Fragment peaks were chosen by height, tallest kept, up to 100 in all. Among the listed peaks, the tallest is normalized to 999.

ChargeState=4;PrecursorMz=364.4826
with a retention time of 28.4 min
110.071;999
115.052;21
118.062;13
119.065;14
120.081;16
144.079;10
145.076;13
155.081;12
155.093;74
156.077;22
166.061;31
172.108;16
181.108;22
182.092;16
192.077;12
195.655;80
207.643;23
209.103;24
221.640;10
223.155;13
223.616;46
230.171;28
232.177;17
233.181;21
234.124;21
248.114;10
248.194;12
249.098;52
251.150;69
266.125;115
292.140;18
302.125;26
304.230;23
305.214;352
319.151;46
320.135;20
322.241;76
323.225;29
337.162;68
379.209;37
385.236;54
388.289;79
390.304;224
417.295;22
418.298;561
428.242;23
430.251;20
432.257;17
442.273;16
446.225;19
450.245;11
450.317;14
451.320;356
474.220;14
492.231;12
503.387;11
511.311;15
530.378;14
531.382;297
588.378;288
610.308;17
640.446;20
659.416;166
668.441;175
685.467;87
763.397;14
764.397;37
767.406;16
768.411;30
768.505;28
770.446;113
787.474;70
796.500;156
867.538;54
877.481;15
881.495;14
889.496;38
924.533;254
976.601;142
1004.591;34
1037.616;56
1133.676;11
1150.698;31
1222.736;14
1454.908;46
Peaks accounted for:
* 451.320 = y1+ +K[TMTpro]
* 588.378 = y2+ +H
* 659.416 = y3+ +A
* 787.474 = y4+ +Q
* 924.533 = y5+ +H
* 1037.616 = y6+ +L
* 418.298 = b1+ +[TMTpro]-I
* 531.382 = b2+ +L
* 668.441 = b3+ +H
* 796.500 = b4+ +Q
* 867.538 = b5+ +A
* 1004.591 = b6+ +H
* 770.446 = y4-NH3+
* 390.304 = a1+
* 503.387 = a2+
* 640.446 = a3+
* 768.505 = a4+
* 976.601 = a6+
* 1454.908 = precursor+
* 181.108 = int AH-CO
* 209.103 = int AH
* 223.155 = int LH-CO
* 251.150 = int LH
* 266.125 = int HQ
* 337.162 = int HQA
* 379.209 = int LHQ
* 450.245 = int LHQA
* 474.220 = int HQAH
* 110.071 = imm H
* 305.214 = whole tag
Peptide matches:
1. [TMTpro]-ILHQAHK[TMTpro] [0.99]
Mass error: -0.1 ppm
Intensity explained: 77%
Precursor neutral mass: 1453.901 Da

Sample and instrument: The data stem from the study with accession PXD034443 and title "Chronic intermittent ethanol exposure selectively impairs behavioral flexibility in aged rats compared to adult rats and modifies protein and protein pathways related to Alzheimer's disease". The sample was obtained from Rattus norvegicus. Peptides were generated by digestion with trypsin. The experiment used Q Exactive HF as its mass spectrometer.